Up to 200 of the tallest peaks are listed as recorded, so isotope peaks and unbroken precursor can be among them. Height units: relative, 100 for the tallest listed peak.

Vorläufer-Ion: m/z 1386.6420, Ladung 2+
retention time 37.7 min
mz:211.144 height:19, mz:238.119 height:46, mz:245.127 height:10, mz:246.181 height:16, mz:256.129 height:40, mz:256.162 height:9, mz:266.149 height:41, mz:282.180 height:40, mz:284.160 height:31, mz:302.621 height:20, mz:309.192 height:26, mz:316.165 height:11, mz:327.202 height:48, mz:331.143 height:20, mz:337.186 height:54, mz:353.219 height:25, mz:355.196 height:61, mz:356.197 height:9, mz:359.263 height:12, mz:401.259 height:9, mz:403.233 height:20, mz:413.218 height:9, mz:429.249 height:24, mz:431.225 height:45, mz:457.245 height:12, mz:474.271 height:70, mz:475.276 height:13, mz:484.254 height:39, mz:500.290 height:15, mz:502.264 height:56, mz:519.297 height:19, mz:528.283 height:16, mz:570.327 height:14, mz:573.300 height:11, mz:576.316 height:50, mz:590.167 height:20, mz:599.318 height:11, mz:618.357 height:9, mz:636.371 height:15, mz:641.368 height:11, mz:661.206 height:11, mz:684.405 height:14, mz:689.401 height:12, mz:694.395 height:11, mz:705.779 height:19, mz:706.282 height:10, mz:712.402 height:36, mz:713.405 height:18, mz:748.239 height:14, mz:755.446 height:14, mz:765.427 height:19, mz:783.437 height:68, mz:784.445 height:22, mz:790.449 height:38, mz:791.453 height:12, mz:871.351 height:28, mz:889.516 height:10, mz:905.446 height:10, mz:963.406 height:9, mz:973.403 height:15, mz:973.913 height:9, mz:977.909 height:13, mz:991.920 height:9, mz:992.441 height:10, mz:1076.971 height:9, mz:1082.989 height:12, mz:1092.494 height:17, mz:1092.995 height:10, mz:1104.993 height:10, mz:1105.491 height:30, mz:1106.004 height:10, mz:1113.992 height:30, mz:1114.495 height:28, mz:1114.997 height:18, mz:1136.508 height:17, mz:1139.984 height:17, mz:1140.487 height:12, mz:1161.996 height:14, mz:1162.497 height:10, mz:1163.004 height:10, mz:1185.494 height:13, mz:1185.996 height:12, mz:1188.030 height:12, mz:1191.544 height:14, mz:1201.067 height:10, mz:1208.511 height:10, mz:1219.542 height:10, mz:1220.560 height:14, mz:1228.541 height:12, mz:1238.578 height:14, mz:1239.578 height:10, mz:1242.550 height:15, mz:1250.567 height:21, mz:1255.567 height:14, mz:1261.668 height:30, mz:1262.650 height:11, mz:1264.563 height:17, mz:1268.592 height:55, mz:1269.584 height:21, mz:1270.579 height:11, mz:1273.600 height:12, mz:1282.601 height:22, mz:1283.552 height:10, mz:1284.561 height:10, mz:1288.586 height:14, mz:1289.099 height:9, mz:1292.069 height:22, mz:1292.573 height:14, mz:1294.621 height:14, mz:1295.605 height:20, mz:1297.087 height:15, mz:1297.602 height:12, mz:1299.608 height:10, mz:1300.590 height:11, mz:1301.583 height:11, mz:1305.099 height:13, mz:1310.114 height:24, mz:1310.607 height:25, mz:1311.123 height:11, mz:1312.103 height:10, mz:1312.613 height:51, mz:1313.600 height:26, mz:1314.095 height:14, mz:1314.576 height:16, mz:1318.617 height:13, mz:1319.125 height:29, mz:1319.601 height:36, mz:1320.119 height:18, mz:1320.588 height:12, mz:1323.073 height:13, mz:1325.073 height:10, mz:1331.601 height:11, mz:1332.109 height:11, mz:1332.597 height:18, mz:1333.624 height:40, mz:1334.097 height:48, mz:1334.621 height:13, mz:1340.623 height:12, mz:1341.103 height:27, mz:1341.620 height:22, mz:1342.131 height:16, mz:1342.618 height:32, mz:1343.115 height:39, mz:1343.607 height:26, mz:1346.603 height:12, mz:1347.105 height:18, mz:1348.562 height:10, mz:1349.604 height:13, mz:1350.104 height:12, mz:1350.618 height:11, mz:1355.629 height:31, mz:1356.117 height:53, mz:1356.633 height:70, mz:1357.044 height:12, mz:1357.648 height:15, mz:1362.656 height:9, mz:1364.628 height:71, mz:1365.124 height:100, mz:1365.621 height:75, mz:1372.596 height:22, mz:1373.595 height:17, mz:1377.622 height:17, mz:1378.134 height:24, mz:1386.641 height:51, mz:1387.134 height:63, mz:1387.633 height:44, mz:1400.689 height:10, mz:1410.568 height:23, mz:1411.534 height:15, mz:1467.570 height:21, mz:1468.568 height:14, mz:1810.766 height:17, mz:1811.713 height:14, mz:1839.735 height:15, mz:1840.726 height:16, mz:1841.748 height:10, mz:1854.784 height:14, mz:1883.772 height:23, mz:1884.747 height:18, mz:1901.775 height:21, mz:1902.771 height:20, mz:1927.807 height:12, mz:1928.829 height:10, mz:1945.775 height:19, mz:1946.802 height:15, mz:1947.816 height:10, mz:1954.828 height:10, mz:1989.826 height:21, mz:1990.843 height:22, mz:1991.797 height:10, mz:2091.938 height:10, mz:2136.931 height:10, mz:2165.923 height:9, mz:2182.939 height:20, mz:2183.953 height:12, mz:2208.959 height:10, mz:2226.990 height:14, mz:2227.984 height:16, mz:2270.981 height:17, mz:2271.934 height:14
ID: APSVFPLAPC(+57.02)C(+57.02)GDTPSSTVTLGC(+57.02)LVK with a calcium ion in place of two protons (+37.947 Da); the site is not settled 0.90
Identified fragments:
246.181	y2+
359.263	y3+
519.297	y4+
576.316	y5+
689.401	y6+
790.449	y7+
889.516	y8+
1261.668	y12+
1989.826	y18+
2270.981	y21+
256.129	b3+
355.196	b4+
502.264	b5+
599.318	b6+
712.402	b7+
783.437	b8+
1410.568	b13+
1883.772	b18+
1250.567	y23-NH3++
1342.618	y25-NH3++
238.119	b3-H2O+
337.186	b4-H2O+
484.254	b5-H2O+
694.395	b7-H2O+
765.427	b8-H2O+
327.202	a4+
474.271	a5+
684.405	a7+
755.446	a8+
1377.622	p-H2O++
1386.641	p++
266.149	internal PSV-H2O
282.180	internal PLA
284.160	internal PSV
331.143	internal LGC(+57.02)
429.249	internal FPLA
431.225	internal PSVF
528.283	internal PSVFP
641.368	internal PSVFPL
356.197	b4+ isotope
475.276	a5+ isotope
713.405	b7+ isotope
784.445	b8+ isotope
791.453	y7+ isotope
1343.115	y25-NH3++ isotope
1343.607	y25-NH3++ 2nd isotope
1378.134	p-H2O++ isotope
1387.134	p++ isotope
1387.633	p++ 2nd isotope
1990.843	y18+ isotope

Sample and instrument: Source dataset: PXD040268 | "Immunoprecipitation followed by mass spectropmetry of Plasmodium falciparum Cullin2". Species: Plasmodium falciparum 3D7. The sample: material: asexual blood-stage parasites (saponin-isolated); extract: anti-HA immunoprecipitate. enzyme=trypsin. Note that the data were acquired on Q Exactive HF with HCD fragmentation.